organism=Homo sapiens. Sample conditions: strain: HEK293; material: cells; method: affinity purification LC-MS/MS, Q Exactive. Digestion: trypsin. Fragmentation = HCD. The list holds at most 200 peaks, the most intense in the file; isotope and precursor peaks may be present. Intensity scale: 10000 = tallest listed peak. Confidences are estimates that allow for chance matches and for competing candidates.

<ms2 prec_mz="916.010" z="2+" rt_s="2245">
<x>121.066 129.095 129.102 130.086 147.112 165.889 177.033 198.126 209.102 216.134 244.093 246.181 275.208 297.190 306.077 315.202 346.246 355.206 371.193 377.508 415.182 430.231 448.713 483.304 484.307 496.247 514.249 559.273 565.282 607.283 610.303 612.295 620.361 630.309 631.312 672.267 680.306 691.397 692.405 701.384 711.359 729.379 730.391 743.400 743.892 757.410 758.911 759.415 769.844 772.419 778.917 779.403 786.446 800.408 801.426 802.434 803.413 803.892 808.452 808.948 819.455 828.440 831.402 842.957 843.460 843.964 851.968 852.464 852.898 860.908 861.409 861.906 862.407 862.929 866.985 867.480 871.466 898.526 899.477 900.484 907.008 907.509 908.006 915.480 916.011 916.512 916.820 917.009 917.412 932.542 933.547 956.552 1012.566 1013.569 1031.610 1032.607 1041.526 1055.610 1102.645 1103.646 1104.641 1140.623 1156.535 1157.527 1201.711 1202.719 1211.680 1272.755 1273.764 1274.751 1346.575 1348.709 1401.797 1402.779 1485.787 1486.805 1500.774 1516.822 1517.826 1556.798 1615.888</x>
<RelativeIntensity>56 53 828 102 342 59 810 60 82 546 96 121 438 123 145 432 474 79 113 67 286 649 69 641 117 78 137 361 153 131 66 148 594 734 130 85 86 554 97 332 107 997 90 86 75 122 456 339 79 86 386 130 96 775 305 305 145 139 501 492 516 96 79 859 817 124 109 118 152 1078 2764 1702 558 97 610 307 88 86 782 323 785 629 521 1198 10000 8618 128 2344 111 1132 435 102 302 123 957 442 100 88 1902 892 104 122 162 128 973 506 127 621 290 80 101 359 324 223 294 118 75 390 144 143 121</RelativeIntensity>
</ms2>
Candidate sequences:
1. SKVDEAVAVLQAHHAKK | secure, 99%
Matched intensity: 78%
Protein: Polyadenylate-binding protein 4 (PABPC4, Q13310)
Protein positions: 614-630
Species: Homo sapiens
Measured neutral mass: 1830.005 Da
Order not shown by the fragments: S1-K2
Peak identities: 916.011 = p(2+), 916.512 = p(2+) iso1, 917.009 = p(2+) iso2, 1102.645 = y10, 932.542 = y8, 729.379 = b7, 1201.711 = y11, 1031.610 = y9, 1103.646 = y10 iso1, 842.957 = b16(2+), 129.102 = y1-H2O, 843.460 = b16(2+) iso1, 907.008 = p-H2O(2+), 899.477 = b9, 800.408 = b8, 630.309 = b6, 430.231 = b4, 483.304 = y4, 907.509 = p-H2O(2+) iso1, 1272.755 = y12, 620.361 = y5, 691.397 = y6, 216.134 = b2, 908.006 = p-H2O(2+) iso2, 819.455 = y7, 1202.719 = y11 iso1, 808.452 = y15(2+), 808.948 = y15(2+) iso1, 346.246 = y3, 758.911 = y14(2+), 1032.607 = y9 iso1, 275.208 = y2, 933.547 = y8 iso1, 315.202 = b3, 1516.822 = y14, 778.917 = b15(2+), 559.273 = b5, 1348.709 = b13, 147.112 = y1, 759.415 = y14(2+) iso1, 701.384 = a7, 1401.797 = y13, 900.484 = b9 iso1, 802.434 = y7-NH3, 1012.566 = b10, 1485.787 = b14, 1273.764 = y12 iso1, 415.182 = int. VDEA, 612.295 = b6-H2O, 1517.826 = y14 iso1, 1556.798 = b15, 631.312 = b6 iso1, 1211.680 = b12, 843.964 = b16(2+) iso2, 1013.569 = b10 iso1, 297.190 = b3-H2O, 1140.623 = b11, 1615.888 = y15, 484.307 = y4 iso1, 371.193 = int. EAVA, 711.359 = b7-H2O, 1104.641 = y10 iso2, 130.086 = y1-NH3, 692.405 = y6 iso1, 743.400 = b14(2+), 772.419 = a8, 209.102 = int. AH, 198.126 = b2-H2O